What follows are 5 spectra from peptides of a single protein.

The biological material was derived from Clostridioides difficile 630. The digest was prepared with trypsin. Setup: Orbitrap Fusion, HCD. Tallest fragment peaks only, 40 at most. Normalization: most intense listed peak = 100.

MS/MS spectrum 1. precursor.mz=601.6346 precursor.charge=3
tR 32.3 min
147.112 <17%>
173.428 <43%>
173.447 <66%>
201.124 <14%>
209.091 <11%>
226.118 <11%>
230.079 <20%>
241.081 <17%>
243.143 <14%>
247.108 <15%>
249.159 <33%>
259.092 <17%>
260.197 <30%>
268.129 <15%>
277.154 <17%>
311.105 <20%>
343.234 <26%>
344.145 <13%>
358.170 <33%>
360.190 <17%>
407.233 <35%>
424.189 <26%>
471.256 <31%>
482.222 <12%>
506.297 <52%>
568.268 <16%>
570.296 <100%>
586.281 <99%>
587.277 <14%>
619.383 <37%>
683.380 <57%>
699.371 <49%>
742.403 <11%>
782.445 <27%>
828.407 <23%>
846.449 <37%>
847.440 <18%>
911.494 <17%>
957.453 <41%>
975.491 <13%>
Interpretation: NKDIDIEEYIYM[Oxidation]IK
Posterior probability: 0.99
Matched peaks:
m/z 147.112: y1
m/z 226.118: b2-NH3
m/z 241.081: EE-H2O internal
m/z 243.143: b2
m/z 249.159: YI-CO internal
m/z 259.092: EE internal
m/z 260.197: y2
m/z 277.154: YI internal
m/z 311.105: YM[Oxidation] internal
m/z 343.234: y3-CH4SO
m/z 344.145: DID internal
m/z 358.170: b3
m/z 407.233: y3
m/z 424.189: IYM[Oxidation] internal
m/z 471.256: b4
m/z 506.297: y4-CH4SO
m/z 568.268: b5-H2O
m/z 570.296: y4
m/z 586.281: b5
m/z 619.383: y5-CH4SO
m/z 683.380: y5
m/z 699.371: b6
m/z 782.445: y6-CH4SO
m/z 828.407: b7
m/z 846.449: y6
m/z 957.453: b8
m/z 975.491: y7

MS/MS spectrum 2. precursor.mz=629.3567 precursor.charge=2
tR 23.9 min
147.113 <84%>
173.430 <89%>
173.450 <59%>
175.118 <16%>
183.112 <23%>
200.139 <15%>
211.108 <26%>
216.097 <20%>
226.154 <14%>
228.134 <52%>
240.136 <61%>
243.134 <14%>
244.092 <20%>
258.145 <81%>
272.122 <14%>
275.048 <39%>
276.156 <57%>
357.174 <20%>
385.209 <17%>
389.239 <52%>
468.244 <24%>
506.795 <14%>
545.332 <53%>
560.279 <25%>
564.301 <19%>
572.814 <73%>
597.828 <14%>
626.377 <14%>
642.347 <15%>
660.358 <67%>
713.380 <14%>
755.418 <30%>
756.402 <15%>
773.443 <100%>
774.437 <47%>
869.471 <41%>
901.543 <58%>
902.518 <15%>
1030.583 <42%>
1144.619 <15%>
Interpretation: INEKLDGVLEK
Posterior probability: 0.99
Matched peaks:
m/z 147.113: y1
m/z 200.139: a2
m/z 211.108: b2-NH3
m/z 216.097: NE-CO internal
m/z 228.134: b2
m/z 243.134: LE internal
m/z 244.092: NE internal
m/z 258.145: y2-H2O
m/z 272.122: DGV internal
m/z 276.156: y2
m/z 357.174: b3
m/z 385.209: LDGV internal
m/z 389.239: y3
m/z 468.244: b4-NH3
m/z 506.795: y9-H2O++
m/z 545.332: y5
m/z 564.301: y10-NH3++
m/z 572.814: y10++
m/z 642.347: y6-H2O
m/z 660.358: y6
m/z 713.380: b6
m/z 773.443: y7
m/z 869.471: b8
m/z 901.543: y8
m/z 1030.583: y9
m/z 1144.619: y10

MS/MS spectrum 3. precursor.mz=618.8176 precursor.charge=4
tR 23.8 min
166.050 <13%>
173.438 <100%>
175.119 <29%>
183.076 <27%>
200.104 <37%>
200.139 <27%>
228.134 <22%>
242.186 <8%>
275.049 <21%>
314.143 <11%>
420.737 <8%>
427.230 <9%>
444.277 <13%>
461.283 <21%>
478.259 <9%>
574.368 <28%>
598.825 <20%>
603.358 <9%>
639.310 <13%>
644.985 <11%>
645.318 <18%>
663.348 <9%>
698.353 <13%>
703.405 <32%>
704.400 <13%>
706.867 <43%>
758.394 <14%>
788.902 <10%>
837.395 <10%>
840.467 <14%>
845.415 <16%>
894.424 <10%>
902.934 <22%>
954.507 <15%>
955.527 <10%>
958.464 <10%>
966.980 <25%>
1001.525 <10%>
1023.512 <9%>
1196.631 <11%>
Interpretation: AQNLIKDNYSELENHEIASKR
Posterior probability: 0.99
Matched peaks:
m/z 175.119: y1
m/z 183.076: b2-NH3
m/z 200.104: b2
m/z 200.139: NL-CO internal
m/z 228.134: NL internal
m/z 242.186: IK internal
m/z 314.143: b3
m/z 420.737: y7++
m/z 427.230: b4
m/z 461.283: y4
m/z 574.368: y5
m/z 598.825: y10++
m/z 644.985: y16+++
m/z 645.318: y16+++ iso1
m/z 663.348: y11++
m/z 698.353: y12-NH3++
m/z 703.405: y6
m/z 706.867: y12++
m/z 758.394: y19+++
m/z 840.467: y7
m/z 845.415: y14++
m/z 894.424: y15-NH3++
m/z 902.934: y15++
m/z 954.507: y8
m/z 958.464: y16-NH3++
m/z 966.980: y16++
m/z 1023.512: y17++
m/z 1196.631: y10

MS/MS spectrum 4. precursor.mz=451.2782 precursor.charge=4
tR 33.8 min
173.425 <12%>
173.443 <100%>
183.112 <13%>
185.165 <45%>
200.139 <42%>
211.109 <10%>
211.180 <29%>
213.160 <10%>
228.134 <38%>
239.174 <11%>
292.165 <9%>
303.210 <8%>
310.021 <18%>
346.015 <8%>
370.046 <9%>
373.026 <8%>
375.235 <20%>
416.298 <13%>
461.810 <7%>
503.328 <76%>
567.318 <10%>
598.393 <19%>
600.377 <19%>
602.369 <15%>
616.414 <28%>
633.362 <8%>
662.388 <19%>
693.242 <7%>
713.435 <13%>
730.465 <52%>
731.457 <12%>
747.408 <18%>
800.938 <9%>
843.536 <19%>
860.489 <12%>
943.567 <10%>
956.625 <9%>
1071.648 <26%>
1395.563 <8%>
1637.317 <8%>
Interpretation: VLNLYKDLLNISLRK
Posterior probability: 0.99
Matched peaks:
m/z 185.165: a2
m/z 200.139: y3-NH3++
m/z 213.160: b2
m/z 228.134: LN internal
m/z 292.165: YK internal
m/z 303.210: y2
m/z 416.298: y3
m/z 503.328: y4
m/z 598.393: y5-H2O
m/z 600.377: y10++
m/z 616.414: y5
m/z 713.435: b6-H2O
m/z 730.465: y6
m/z 731.457: b6
m/z 843.536: y7
m/z 956.625: y8
m/z 1071.648: y9

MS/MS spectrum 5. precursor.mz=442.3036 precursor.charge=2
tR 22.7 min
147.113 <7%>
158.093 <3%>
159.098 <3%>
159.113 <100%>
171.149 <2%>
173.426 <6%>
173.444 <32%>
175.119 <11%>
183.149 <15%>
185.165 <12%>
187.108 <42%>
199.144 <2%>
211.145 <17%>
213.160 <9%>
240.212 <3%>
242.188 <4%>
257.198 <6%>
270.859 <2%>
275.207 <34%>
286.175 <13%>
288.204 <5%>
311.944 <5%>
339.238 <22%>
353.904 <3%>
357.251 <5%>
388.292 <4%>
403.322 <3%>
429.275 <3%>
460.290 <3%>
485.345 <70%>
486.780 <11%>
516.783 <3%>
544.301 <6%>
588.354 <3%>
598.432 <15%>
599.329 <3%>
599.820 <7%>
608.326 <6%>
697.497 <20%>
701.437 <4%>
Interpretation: SVVIPIKK
Posterior probability: 0.99
Matched peaks:
m/z 147.113: y1
m/z 159.113: a2
m/z 171.149: VV-CO internal
m/z 183.149: IP-CO internal
m/z 185.165: VI-CO internal
m/z 187.108: b2
m/z 199.144: VV internal
m/z 211.145: IP internal
m/z 213.160: VI internal
m/z 242.188: IK internal
m/z 257.198: y2-H2O
m/z 275.207: y2
m/z 286.175: b3
m/z 339.238: PIK internal
m/z 388.292: y3
m/z 485.345: y4
m/z 598.432: y5
m/z 697.497: y6

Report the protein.
Sporulation protein (CD630_27170, Q183F0).

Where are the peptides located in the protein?
INEKLDGVLEK (28-38), VLNLYKDLLNISLRK (142-156), AQNLIKDNYSELENHEIASKR (357-377), NKDIDIEEYIYMIK (381-394), SVVIPIKK (573-580).

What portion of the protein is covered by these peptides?
69 of 847 residues; coverage 8%.